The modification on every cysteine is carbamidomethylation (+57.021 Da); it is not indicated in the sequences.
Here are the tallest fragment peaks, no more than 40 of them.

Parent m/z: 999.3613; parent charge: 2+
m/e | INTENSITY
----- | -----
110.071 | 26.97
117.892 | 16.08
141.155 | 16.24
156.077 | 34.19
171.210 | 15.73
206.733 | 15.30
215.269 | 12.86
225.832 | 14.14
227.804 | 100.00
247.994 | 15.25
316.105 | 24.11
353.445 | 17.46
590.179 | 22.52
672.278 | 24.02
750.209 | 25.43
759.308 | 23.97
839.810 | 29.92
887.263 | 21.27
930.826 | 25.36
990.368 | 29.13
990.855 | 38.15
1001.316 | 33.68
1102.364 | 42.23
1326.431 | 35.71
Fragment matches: 1102.364 [y10]; 990.855 [prec-NH3(2+)]; 1326.431 [y12]; 156.077 [y1]; 1001.316 [y9]; 839.810 [y15(2+)]; 990.368 [prec-H2O(2+)]; 110.071 [imm H]; 750.209 [y6]; 316.105 [y2]; 672.278 [b6]; 759.308 [b7]; 590.179 [y5]; 887.263 [y7]
Best candidate: FGDSQHSHTGGHCGGCCH
How sure: 99%
Formula: C77H108N30O28S3
Calculated mass: 1996.7111 Da
Bonds covered: 10 of 17
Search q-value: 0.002
Protein: N-alpha-acetyltransferase 40 (Naa40, Q8VE10)
Species: Mus musculus

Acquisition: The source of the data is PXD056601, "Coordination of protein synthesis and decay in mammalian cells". The sample was sourced from Mus musculus. The proteins were cleaved with trypsin. Instrument: Orbitrap Exploris 480, HCD.